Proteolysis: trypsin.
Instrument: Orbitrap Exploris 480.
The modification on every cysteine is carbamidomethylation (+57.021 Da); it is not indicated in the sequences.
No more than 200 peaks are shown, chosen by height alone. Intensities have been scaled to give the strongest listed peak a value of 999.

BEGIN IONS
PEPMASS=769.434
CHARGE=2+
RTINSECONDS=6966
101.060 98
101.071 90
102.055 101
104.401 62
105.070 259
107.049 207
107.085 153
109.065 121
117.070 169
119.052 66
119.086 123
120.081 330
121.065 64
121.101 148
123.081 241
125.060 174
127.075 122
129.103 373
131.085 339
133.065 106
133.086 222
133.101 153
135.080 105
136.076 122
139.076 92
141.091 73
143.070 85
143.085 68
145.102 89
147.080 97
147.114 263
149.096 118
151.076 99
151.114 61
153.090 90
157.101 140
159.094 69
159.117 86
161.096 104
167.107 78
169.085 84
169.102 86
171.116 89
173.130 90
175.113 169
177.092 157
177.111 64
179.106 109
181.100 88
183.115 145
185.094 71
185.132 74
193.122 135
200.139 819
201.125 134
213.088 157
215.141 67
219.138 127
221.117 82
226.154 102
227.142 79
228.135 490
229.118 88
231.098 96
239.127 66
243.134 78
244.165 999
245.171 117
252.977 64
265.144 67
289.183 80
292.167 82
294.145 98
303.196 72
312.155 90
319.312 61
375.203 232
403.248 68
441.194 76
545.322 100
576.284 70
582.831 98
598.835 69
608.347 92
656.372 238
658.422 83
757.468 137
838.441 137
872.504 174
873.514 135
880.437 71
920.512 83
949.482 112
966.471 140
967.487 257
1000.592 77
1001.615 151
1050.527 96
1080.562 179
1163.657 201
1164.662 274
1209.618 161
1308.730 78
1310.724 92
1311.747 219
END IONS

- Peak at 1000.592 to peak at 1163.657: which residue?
  Delta = 163.065; match: tyrosine (Y) (residue mass 163.063).

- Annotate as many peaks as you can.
  147.114 y1
244.165 y2
545.322 y5
658.422 y6
757.468 y7
872.504 y8
1000.592 y9
1163.657 y10
1310.724 y11
228.135 b2
375.203 b3
880.437 b7
129.103 y1-H2O
226.154 y2-H2O
227.142 y2-NH3
200.139 a2
120.081 immonium F
136.076 immonium Y
245.171 y2 13C
873.514 y8 13C
1164.662 y10 13C

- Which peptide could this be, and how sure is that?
  NIFYKDVLTSLPK
Chance of being right: 0.99

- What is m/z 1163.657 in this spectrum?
  You are looking at y10 at m/z 1163.657, which corresponds to the last 10 residues (YKDVLTSLPK), charge 1+.

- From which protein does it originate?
  MIOREX complex component 9 (MRX9, Q07349), residues 178 to 190.

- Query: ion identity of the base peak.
  The ion y2 gives the peak at m/z 244.165; it corresponds to the last 2 residues (PK), charge 1+.

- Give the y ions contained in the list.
  y1, y2, y5, y6, y7, y8, y9, y10 and y11.